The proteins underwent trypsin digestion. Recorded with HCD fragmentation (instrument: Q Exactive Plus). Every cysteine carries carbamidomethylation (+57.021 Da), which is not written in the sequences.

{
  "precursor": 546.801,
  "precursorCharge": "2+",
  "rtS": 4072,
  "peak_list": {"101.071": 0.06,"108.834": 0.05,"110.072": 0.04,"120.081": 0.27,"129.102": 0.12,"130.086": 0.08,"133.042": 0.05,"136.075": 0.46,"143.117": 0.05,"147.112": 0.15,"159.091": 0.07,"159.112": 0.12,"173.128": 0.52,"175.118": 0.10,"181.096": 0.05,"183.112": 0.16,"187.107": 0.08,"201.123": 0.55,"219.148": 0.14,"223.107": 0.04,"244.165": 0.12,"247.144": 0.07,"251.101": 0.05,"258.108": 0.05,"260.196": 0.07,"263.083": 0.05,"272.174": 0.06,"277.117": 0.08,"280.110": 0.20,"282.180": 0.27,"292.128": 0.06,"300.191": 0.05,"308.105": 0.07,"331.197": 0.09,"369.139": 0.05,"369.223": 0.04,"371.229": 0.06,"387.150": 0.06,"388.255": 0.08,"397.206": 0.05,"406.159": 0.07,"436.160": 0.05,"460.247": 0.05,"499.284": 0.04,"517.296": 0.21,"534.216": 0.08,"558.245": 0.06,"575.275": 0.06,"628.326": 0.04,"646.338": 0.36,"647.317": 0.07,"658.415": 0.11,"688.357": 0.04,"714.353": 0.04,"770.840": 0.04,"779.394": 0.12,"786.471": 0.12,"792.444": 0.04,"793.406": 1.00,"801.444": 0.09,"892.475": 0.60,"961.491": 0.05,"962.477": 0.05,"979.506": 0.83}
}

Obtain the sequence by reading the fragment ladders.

The precursor sits at m/z 546.801 with charge 2+, so the neutral mass is 1091.587 Da.

y series read C-terminus first; origin at water plus a proton (19.018):
y1 147.112: +128.094 = K
y2 260.196: +113.084 = L/I
y3 388.255: +128.059 = Q
y4 517.296: +129.041 = E
y5 646.338: +129.042 = E
y6 793.406: +147.068 = F
y7 892.475: +99.069 = V
y8 979.506: +87.031 = S
From the last y ion to the intact peptide (MH+): 113.09 = L/I

In the b series, reading runs from the N-terminus and begins at a proton (1.007):
b2 201.123: +200.116 = a gap consistent with L/I + S, or T + V
b3 300.191: +99.068 = V

ISVFEEQLK is the matched peptide, and its calculated mass is 1091.586 Da. Caveat: nothing in these steps tells L from I.

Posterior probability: 0.99
Peak labels: 101.071 [Imm-Q], 120.081 [Imm-F], 129.102 [y1-H2O], 130.086 [y1-NH3], 147.112 [y1], 159.112 [internal SV-CO], 173.128 [a2], 183.112 [b2-H2O], 187.107 [internal SV], 201.123 [b2], 219.148 [internal VF-CO], 247.144 [internal VF], 258.108 [internal EQ], 260.196 [y2], 277.117 [internal FE], 282.180 [b3-H2O], 300.191 [b3], 369.139 [internal EEQ-H2O], 371.229 [y3-NH3], 387.150 [internal EEQ], 388.255 [y3], 397.206 [y6++], 406.159 [internal FEE], 499.284 [y4-H2O], 517.296 [y4], 534.216 [internal FEEQ], 628.326 [y5-H2O], 646.338 [y5], 793.406 [y6], 892.475 [y7], 961.491 [y8-H2O], 962.477 [y8-NH3], 979.506 [y8]